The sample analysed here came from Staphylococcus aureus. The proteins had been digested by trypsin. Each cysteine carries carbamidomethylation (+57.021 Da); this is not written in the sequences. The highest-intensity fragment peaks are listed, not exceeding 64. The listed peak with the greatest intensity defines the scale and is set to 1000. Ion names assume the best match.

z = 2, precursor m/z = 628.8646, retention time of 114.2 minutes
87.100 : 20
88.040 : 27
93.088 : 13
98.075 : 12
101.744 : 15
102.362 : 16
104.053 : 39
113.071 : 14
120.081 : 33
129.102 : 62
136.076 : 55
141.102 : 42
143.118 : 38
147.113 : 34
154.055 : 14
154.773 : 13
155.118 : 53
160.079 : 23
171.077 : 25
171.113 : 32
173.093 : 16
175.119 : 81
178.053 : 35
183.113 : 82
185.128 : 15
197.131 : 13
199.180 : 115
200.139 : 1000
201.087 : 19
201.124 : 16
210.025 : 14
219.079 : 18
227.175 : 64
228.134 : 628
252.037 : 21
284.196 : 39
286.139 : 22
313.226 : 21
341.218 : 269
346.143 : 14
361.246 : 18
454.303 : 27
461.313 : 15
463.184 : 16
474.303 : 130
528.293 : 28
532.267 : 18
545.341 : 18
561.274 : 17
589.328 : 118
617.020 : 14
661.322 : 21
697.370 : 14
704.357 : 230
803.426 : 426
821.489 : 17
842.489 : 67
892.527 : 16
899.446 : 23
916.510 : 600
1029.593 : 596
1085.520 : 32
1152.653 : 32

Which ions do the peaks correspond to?
immonium D 88.040 | y1 175.119 | int(SI-H2O) 183.113 | int(II-CO) 199.180 | a2 200.139 | int(SI) 201.124 | int(II) 227.175 | b2 228.134 | a3 313.226 | b3 341.218 | b4 454.303 | y4 474.303 | y5 589.328 | y6 704.357 | y7 803.426 | y8 916.510 | y9 1029.593

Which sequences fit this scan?
NIILVDDSIVR (99%)